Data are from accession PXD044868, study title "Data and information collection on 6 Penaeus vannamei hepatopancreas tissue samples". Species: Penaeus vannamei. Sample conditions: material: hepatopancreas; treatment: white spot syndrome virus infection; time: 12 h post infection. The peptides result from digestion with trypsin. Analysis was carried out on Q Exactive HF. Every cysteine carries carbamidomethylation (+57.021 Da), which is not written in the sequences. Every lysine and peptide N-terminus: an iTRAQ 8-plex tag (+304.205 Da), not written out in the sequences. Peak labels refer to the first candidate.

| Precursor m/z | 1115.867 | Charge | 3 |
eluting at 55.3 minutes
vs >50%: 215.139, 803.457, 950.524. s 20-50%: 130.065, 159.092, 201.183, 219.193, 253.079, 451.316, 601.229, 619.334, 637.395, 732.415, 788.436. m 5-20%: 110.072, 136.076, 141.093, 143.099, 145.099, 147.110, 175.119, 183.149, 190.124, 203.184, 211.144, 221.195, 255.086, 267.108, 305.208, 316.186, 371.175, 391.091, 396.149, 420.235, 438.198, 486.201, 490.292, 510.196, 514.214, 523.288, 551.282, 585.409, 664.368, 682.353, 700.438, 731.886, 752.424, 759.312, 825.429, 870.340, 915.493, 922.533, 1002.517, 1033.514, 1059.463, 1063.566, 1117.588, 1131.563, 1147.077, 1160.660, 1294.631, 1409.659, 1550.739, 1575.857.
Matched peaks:
ion	m/z
y1 +K	451.316
y2 +W	637.395
y3 +D	752.424
y4 +Y	915.493
y5 +S	1002.517
y6 +E	1131.563
y7 +Y	1294.631
y8 +D	1409.659
b2 +GQ	490.292
b3 +E	619.334
b4 +L	732.415
b5 +A	803.457
b6 +F	950.524
b8 +PL	1160.660
b11 +CDD	1550.739
a6	922.533
int PL-CO	183.149
int PL	211.144
int PLC	371.175
int CDD	391.091
int PLCD	486.201
int PLCDD	601.229
imm. Y	136.076
imm. W	159.092
Likeliest peptide: GQELAFPLCDDWTVDYESYDWK
Confidence: 99%
PTMs: only the fixed ones | Calculated mass: 3344.5797 Da | Backbone bonds with an ion: 15 of 21 | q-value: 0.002 | Protein match: Elongation factor 1-gamma (C7M84_022687, A0A3R7NDA8) | Residues: 366-387